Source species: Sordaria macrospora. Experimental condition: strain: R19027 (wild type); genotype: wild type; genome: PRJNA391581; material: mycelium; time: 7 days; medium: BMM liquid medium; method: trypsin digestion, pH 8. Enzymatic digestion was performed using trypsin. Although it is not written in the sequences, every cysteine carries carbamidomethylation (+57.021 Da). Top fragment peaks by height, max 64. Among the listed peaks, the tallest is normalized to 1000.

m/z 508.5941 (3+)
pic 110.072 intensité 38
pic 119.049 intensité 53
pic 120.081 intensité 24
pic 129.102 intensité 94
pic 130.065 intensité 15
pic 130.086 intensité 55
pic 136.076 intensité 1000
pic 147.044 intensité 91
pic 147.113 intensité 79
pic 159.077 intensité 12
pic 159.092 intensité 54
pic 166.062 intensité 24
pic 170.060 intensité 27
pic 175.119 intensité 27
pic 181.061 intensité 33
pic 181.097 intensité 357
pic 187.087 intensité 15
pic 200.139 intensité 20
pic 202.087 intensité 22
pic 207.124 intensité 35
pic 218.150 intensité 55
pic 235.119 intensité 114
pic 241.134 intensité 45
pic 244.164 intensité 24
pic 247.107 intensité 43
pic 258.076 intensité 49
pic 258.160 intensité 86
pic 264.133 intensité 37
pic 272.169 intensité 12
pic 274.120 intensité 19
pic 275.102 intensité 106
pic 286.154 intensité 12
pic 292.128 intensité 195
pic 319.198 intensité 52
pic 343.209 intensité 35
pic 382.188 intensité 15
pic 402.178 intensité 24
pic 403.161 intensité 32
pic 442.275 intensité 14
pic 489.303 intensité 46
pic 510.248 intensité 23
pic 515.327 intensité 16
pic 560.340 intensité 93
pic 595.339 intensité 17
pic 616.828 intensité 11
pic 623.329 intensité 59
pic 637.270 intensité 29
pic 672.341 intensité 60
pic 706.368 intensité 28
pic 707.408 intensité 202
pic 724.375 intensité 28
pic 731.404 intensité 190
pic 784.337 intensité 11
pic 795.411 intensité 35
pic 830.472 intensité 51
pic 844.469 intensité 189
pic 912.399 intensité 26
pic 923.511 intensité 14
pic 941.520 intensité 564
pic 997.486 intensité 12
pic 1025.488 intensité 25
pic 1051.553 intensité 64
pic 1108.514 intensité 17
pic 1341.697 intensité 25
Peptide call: YQYQPHFAGITAK
Conf.: almost certain
PTMs: none
Chemical formula: C72H102N18O19
Mass error: +2.4 ppm
Backbone bonds with an ion: 9 of 12
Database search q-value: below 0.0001
From protein: Uncharacterized protein (SMACR_12814, A0A8S8ZH27)
Protein positions: 22-34
Observed mass: 1522.760 Da
Stretches of unproven order: Y1-Q2, Y3-Q4, G9-I10
Peak identities: 110.07: Imm-H; 120.08: Imm-F; 129.10: y1-H2O+; 130.09: y1-NH3+; 136.08: Imm-Y; 147.11: y1+; 200.14: y2-H2O+; 207.12: int(PH-CO); 218.15: y2+; 235.12: int(PH); 264.13: a2+; 274.12: b2-H2O+; 275.10: b2-NH3+; 292.13: b2+; 319.20: y3+; 382.19: int(PHF); 489.30: y5+; 510.25: int(QPHF); 560.34: y6+; 616.83: y11++; 623.33: int(PHFAGI); 672.34: y12-NH3++; 707.41: y7+; 844.47: y8+; 923.51: y9-H2O+; 941.52: y9+